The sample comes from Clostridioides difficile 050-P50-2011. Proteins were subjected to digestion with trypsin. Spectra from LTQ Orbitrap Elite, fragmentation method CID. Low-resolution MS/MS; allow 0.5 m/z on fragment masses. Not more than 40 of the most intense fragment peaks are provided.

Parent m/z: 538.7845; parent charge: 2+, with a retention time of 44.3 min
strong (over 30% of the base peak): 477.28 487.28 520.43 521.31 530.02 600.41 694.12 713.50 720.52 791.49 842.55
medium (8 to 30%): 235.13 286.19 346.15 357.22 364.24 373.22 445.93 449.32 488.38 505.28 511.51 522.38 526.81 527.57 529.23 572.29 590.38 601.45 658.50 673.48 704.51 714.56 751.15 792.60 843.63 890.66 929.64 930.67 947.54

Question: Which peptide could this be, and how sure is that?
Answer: FSELINPEK
P(correct): 0.99

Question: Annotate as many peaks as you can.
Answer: [(530.02, "parent-H2O^2"), (487.28, "y4"), (600.41, "y5"), (842.55, "y7"), (713.50, "y6"), (477.28, "b4"), (373.22, "y3"), (843.63, "y7 iso1"), (590.38, "b5"), (929.64, "y8"), (601.45, "y5 iso1"), (488.38, "y4 iso1"), (346.15, "b3-H2O"), (364.24, "b3"), (235.13, "b2"), (357.22, "y6^2"), (930.67, "y8 iso1"), (572.29, "b5-H2O"), (714.56, "y6 iso1"), (449.32, "a4"), (704.51, "b6")]

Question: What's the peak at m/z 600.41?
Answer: The m/z 600.41 peak is y5, meaning the last 5 residues (INPEK), charge 1+.

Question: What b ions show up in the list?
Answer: b2, b3, b4, b5 and b6.